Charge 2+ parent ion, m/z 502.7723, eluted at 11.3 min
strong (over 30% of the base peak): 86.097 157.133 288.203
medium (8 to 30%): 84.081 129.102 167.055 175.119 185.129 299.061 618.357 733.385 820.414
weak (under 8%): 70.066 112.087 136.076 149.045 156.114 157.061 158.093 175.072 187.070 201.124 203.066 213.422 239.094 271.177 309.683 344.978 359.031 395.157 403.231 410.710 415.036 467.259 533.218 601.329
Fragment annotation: y1+ +R at 175.119, y2+ +I at 288.203, y3+ +D at 403.231, y5+ +SK at 618.357, y5++ at 309.683, y6+ +D at 733.385, y7+ +S at 820.414, y7++ at 410.710, y8++ +L at 467.259, b2+ +AL at 185.129, y1-NH3+ at 158.093, y2-NH3+ at 271.177, y5-NH3+ at 601.329, a2+ at 157.133, internal SD-CO at 175.072, internal LS at 201.124, internal SD at 203.066, Imm-K-NH3 at 84.081, Imm-L/I at 86.097, Imm-R-NH3 at 112.087
Shortlist:
  ALSDSKDIR | 0.99
Molecular formula: C41H73N13O16
Error: +0.2 ppm
Explained intensity: 81%
Bond coverage: 7 of 8
Neutral mass: 1003.530 Da
Order not fixed by the main ion series: S5-K6

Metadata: Sample origin: Hyphomicrobium sp. MC8b. Enzymatic digestion was performed using trypsin. The peptides were measured on Q Exactive HF.